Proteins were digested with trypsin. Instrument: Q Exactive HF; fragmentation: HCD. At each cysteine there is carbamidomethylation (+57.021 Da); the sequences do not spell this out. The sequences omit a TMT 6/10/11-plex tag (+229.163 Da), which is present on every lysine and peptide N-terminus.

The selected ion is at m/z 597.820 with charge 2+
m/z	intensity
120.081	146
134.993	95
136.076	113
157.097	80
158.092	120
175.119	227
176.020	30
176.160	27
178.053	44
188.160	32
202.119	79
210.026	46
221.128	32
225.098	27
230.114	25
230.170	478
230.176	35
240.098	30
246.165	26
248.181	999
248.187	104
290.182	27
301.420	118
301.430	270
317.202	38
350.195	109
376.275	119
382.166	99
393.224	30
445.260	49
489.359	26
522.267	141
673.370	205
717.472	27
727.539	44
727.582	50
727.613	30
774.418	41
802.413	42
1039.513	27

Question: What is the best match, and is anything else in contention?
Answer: SQLDEFAR (good, 95%)

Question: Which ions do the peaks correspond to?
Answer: 120.08 = Imm-F | 158.09 = y1-17 | 175.12 = y1 | 230.17 = intact tag | 317.20 = b1 | 393.22 = y3 | 445.26 = b2 | 522.27 = y4 | 673.37 = b4 | 774.42 = a5 | 802.41 = b5

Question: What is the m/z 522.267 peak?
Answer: What appears at m/z 522.267 is y4, namely the last 4 residues (EFAR), charge 1+.